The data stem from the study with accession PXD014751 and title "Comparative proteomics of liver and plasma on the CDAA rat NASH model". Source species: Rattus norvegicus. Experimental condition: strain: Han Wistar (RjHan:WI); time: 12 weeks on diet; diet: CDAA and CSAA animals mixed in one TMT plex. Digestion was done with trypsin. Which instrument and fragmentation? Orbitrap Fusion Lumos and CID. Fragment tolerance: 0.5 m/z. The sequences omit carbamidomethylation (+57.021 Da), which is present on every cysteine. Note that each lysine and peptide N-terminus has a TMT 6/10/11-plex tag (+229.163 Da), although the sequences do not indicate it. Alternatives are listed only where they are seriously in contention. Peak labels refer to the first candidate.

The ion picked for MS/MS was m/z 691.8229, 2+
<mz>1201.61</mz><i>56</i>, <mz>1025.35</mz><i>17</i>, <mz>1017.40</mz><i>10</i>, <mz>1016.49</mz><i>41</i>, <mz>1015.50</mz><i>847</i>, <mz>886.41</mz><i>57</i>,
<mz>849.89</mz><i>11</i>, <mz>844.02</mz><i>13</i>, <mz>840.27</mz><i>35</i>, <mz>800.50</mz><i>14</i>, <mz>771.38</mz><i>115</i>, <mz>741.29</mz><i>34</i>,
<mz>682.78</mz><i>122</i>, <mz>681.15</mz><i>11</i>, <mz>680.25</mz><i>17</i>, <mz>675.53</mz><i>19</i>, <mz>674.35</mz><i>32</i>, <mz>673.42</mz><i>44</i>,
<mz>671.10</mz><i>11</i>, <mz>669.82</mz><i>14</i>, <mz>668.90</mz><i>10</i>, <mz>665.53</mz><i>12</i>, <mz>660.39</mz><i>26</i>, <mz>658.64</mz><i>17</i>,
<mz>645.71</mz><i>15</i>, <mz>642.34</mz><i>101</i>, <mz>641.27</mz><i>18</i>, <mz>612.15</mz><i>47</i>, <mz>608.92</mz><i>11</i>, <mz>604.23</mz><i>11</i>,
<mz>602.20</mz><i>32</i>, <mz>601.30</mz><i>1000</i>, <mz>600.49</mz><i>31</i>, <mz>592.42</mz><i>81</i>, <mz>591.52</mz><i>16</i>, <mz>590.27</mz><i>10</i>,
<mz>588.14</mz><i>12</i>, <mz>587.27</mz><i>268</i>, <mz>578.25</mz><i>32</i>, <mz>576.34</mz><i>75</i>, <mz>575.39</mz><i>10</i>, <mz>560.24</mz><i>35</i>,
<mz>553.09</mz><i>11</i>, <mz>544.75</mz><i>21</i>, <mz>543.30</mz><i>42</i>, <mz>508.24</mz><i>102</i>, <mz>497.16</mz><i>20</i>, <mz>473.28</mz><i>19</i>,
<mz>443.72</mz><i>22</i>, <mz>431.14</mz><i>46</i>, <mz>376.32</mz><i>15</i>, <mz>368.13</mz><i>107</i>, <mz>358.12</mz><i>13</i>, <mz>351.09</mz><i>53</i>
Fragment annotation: 351.09 -> y2-NH3, 368.13 -> y2, 543.30 -> b3, 612.15 -> y4, 642.34 -> b4, 682.78 -> parent-H2O++, 741.29 -> y5, 771.38 -> b5, 840.27 -> y6, 886.41 -> b6, 1015.50 -> b7, 1016.49 -> b7 13C, 1201.61 -> b8
Sequence: QGQVEDEWY
Certainty: very high
Intensity explained: 43%
Protein match: Toll-interacting protein (Tollip, A2RUW1)
Location: 144-152